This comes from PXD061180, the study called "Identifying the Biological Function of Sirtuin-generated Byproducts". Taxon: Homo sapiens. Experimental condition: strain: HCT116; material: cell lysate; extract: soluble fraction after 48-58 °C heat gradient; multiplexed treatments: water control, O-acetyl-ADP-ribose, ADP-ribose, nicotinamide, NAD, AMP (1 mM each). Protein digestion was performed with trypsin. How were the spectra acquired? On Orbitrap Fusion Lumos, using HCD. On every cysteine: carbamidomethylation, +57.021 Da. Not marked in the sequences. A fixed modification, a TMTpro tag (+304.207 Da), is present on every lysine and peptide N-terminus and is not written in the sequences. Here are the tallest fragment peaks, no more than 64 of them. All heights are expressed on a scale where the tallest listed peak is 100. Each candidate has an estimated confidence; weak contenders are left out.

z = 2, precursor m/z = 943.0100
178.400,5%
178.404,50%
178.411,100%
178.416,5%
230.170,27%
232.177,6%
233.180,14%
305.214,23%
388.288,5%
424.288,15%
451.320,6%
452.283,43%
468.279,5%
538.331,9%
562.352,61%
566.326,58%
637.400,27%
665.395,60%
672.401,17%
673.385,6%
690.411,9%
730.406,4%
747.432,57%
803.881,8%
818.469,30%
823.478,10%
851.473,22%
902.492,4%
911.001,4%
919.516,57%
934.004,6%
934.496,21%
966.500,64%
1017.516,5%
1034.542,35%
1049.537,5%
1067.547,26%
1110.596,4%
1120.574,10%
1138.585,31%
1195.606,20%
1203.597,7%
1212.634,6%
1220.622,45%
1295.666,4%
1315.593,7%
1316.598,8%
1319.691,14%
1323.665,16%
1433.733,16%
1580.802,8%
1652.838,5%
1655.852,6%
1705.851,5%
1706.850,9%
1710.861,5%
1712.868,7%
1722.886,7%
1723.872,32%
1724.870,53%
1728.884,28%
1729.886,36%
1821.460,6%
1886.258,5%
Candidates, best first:
#1 FNVWDTAGQE[-18.0106]K: highly likely
Modified residues: dehydration on E10
Calculated monoisotopic mass: 1884.0027 Da
Intensity explained: 65%
Cleavages seen: 10 of 10
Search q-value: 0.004
Protein: GTP-binding nuclear protein Ran (RAN, P62826)
Location: 61-71
Taxon: Homo sapiens
Measured neutral mass: 1884.005 Da
Order not fixed by the main ion series: none
Peaks accounted for: 305.214 = tag ion, 424.288 = a1, 451.320 = y1, 452.283 = b1, 538.331 = a2, 562.352 = y2, 566.326 = b2, 637.400 = a3, 665.395 = b3, 672.401 = y3-H2O, 673.385 = y3-NH3, 690.411 = y3, 730.406 = y4-NH3, 747.432 = y4, 818.469 = y5, 823.478 = a4, 851.473 = b4, 902.492 = y6-NH3, 919.516 = y6, 934.004 = p-H2O^2, 934.496 = p-NH3^2, 966.500 = b5, 1017.516 = y7-NH3, 1034.542 = y7, 1049.537 = b6-H2O, 1067.547 = b6, 1110.596 = a7, 1120.574 = b7-H2O, 1138.585 = b7, 1195.606 = b8, 1203.597 = y8-NH3, 1220.622 = y8, 1295.666 = a9, 1319.691 = y9, 1323.665 = b9, 1433.733 = y10